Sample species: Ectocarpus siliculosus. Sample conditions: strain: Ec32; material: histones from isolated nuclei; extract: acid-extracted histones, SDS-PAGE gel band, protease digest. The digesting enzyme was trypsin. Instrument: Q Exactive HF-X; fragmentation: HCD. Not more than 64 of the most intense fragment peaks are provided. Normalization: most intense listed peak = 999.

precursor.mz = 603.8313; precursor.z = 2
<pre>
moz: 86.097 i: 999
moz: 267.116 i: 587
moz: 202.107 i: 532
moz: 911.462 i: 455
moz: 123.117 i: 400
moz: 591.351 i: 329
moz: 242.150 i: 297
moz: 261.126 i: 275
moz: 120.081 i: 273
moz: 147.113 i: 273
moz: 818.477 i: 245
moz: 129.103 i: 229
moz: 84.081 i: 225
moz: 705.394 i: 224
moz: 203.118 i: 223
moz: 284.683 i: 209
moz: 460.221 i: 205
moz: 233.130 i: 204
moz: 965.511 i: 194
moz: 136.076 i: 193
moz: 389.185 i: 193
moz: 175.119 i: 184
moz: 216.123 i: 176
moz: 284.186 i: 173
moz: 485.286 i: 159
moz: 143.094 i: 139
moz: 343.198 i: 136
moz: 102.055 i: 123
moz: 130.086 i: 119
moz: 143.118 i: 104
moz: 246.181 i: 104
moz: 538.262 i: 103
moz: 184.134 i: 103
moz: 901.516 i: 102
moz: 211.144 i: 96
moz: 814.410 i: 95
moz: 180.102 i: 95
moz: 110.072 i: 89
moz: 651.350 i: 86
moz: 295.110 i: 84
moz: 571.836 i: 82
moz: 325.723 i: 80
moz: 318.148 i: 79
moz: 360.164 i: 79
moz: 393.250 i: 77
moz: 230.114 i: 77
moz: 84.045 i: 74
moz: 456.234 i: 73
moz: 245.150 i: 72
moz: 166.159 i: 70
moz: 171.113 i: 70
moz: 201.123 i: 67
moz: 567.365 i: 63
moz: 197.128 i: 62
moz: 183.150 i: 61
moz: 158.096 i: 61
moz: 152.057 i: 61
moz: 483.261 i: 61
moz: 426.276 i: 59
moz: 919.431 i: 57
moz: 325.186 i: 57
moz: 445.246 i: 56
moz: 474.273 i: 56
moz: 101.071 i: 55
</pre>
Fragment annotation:
  147.113 y(1)
  246.181 y(2)
  393.250 y(3)
  591.351 y(5)
  705.394 y(6)
  818.477 y(7)
  965.511 y(8)
  483.261 y(8)^2+
  242.150 b(3)
  389.185 b(4)
  814.410 b(8)
  129.103 y(1)-H2O
  130.086 y(1)-NH3
  901.516 y(8)-CH4SO
  325.186 b(4)-CH4SO
  101.071 a(2)
  571.836 p-CH4SO^2+
  318.148 int. GIM(+15.99)
  445.246 int. PTFV
  460.221 int. NPTF
  84.081 imm. K-NH3
  86.097 imm. L/I
  120.081 imm. F
Suggested sequence: AGIM(+15.99)LNPTFVK, probability 99%
Modified residues: oxidation on M4
Calculated monoisotopic mass: 1205.6478 Da
Mass error: +0.2 ppm
Matched intensity: 43%
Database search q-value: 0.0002
Species: Ectocarpus siliculosus
Neutral mass: 1205.648 Da
Order taken from the database: A1-I3, P7-T8